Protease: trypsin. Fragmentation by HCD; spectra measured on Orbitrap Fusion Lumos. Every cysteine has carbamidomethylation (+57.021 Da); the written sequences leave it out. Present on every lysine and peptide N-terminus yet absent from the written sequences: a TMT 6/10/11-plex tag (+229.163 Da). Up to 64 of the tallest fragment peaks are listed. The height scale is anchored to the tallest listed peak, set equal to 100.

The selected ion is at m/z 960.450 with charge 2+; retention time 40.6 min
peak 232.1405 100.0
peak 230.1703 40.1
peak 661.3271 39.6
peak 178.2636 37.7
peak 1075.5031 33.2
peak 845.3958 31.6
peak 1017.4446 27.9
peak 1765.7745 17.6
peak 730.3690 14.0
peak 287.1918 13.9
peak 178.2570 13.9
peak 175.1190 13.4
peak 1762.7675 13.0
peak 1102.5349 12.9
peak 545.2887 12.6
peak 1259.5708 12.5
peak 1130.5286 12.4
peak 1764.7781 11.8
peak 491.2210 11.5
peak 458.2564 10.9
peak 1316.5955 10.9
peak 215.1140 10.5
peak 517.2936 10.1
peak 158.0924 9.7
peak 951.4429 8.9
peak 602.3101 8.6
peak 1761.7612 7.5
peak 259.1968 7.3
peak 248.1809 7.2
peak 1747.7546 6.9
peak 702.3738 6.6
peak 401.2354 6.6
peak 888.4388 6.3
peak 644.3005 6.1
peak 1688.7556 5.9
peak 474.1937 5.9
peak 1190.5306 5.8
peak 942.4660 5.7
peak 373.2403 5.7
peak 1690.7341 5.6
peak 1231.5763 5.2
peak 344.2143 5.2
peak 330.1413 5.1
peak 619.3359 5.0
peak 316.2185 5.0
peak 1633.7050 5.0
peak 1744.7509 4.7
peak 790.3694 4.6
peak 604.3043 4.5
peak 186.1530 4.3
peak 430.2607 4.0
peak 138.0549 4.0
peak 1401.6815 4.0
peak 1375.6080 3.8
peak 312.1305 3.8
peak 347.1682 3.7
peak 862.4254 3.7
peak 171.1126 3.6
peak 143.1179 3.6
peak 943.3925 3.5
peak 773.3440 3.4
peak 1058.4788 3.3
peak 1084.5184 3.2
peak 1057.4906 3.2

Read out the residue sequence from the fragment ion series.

Precursor record: m/z 960.450 | charge 2+ | neutral mass 1918.885 Da.

y ions read from the C-terminal end; the starting point is water plus a proton (19.018):
y1 175.1190: +156.1012 = R
y2 232.1405: +57.0215 = G
y3 347.1682: +115.0277 = D
y5 491.2210: +144.0528 = a gap, perhaps G + S
y6 604.3043: +113.0833 = L/I
y7 661.3271: +57.0228 = G
y8 790.3694: +129.0423 = E
y(n) 1075.5031: +285.1337 = a gap, perhaps E + R, or V + W
y(n) 1190.5306: +115.0275 = D
y(n) 1375.6080: +185.0774 = a gap, perhaps A + N, or G + Q
y(n) 1633.7050: +258.0970 = tentatively E + E
Difference between MH+ and the last y ion: 286.19 = G with the terminal +229.16

b ions read from the N-terminal end; the starting point is a proton (1.007):
b1 287.1918: +286.1845 = G with the terminal +229.16
b2 344.2143: +57.0225 = G
b3 401.2354: +57.0211 = G
b4 458.2564: +57.0210 = G
b5 545.2887: +87.0323 = S
b6 602.3101: +57.0214 = G
b7 730.3690: +128.0589 = Q
b8 845.3958: +115.0268 = D
b10 1017.4446: +172.0488 = a gap, perhaps D + G
b11 1130.5286: +113.0840 = L/I
b12 1259.5708: +129.0422 = E
b13 1316.5955: +57.0247 = G
b(n) 1688.7556: +372.1601 = tentatively W + W
What remains between the final b ion and the whole peptide (MH+, less water)? 213.13 = a gap, perhaps G + R, or N + V

What the steps support is GGGGSGQD<172.0488>LEGL<144.0528>DGR; they leave the rest open. L = Leu or Ile.

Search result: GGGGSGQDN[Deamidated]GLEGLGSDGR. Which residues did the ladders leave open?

N[Deamidated]G accounts for the 172.0488 gap (calc. 172.048).
GS accounts for the 144.0528 gap (calc. 144.053).
The peptide's calculated mass is 1918.882 Da.

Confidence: strong, 95%
Annotation:
143.1179  GL-CO internal
158.0924  y1-NH3
171.1126  GL internal
175.1190  y1
215.1140  y2-NH3
230.1703  intact tag
232.1405  y2
259.1968  a1
287.1918  b1
316.2185  a2
330.1413  y3-NH3
344.2143  b2
347.1682  y3
373.2403  a3
401.2354  b3
430.2607  a4
458.2564  b4
474.1937  y5-NH3
491.2210  y5
517.2936  a5
545.2887  b5
602.3101  b6
604.3043  y6
644.3005  y7-NH3
661.3271  y7
702.3738  a7
730.3690  b7
773.3440  y8-NH3
790.3694  y8
845.3958  b8
942.4660  y10-H2O
943.3925  b9-NH3
951.4429  p-H2O++
1017.4446  b10
1057.4906  y11-H2O
1058.4788  y11-NH3
1075.5031  y11
1102.5349  a11
1130.5286  b11
1190.5306  y12
1231.5763  a12
1259.5708  b12
1316.5955  b13
1375.6080  y14
1633.7050  y18
1688.7556  b17